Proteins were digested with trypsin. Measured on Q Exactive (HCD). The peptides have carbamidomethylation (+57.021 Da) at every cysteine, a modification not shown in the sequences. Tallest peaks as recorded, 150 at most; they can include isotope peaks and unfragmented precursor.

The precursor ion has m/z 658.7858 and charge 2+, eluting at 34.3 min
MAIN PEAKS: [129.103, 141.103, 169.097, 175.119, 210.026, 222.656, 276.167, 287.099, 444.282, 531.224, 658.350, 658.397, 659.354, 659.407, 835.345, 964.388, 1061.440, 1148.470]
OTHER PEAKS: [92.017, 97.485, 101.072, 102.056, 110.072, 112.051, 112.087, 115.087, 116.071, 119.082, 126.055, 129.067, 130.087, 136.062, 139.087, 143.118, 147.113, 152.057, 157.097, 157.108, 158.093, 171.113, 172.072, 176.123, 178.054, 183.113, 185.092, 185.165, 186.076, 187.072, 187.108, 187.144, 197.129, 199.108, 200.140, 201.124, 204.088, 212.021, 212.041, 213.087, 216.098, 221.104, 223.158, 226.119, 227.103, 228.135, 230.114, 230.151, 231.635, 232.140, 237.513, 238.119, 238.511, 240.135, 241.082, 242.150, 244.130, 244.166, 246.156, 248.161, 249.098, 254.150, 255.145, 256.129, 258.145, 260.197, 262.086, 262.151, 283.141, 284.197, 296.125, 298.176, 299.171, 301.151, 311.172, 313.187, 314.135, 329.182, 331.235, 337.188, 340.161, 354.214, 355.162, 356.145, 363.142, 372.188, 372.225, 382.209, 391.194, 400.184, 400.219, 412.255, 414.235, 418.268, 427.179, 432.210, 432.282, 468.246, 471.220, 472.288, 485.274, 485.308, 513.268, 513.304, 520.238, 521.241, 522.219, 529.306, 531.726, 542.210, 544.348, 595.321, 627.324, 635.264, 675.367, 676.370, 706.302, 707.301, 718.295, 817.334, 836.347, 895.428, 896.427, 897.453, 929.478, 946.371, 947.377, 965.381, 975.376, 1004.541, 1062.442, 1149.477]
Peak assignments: 175.119 (y1), 262.151 (y2), 391.194 (y3), 520.238 (y4), 635.264 (y5), 706.302 (y6), 835.345 (y7), 964.388 (y8), 1061.440 (y9), 531.224 (y9(2+)), 1148.470 (y10), 169.097 (b2), 256.129 (b3), 157.108 (y1-18), 158.093 (y1-17), 817.334 (y7-18), 946.371 (y8-18), 522.219 (y9-18(2+)), 238.119 (b3-18), 141.103 (a2), 228.135 (a3), 296.125 (int(SPE-18)), 314.135 (int(SPE)), 356.145 (int(PEE)), 542.210 (int(PEEAD)), 102.056 (imm(E)), 112.087 (imm(R-17)), 176.123 (y1 M+1), 521.241 (y4 M+1), 531.726 (y9(2+) M+1), 707.301 (y6 M+1), 836.347 (y7 M+1), 947.377 (y8-18 M+1), 1062.442 (y9 M+1), 1149.477 (y10 M+1)
Top candidate: APSPEEADEESR, probability 0.99
Modifications: none
Molecular formula: C52H81N15O25
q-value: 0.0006
Order not fixed by the main ion series: A1-P2